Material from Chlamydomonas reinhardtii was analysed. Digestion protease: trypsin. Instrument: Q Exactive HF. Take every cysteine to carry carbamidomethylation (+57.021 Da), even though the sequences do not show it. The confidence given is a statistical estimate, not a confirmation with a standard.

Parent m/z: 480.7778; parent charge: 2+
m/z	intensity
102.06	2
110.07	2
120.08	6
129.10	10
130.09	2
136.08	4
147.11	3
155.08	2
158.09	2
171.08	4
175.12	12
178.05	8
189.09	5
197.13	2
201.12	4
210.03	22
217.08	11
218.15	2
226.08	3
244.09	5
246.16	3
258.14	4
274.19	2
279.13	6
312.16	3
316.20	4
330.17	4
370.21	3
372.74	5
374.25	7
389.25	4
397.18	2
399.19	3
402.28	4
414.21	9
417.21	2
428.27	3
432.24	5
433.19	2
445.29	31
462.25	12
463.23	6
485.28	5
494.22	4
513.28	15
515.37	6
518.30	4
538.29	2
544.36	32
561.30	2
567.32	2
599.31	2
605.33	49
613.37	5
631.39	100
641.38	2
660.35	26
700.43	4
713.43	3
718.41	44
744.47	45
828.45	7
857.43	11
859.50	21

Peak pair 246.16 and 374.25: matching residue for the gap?
Here the gap is 128.09, a match for lysine (K) with its residue mass of 128.09.

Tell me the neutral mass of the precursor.
The neutral mass is 959.541 Da, from (m/z − 1.00728) × 2.

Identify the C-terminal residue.
R = arginine.

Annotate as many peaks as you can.
175.12: y(1)
246.16: y(2)
374.25: y(3)
445.29: y(4)
544.36: y(5)
631.39: y(6)
316.20: y(6) 2+
744.47: y(7)
372.74: y(7) 2+
859.50: y(8)
217.08: b(2)
330.17: b(3)
158.09: y(1)-NH3
428.27: y(4)-NH3
312.16: b(3)-H2O
399.19: b(4)-H2O
189.09: a(2)
201.12: LS internal
258.14: SVA internal

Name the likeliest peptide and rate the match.
TDLSVAKAR
P(correct): 0.99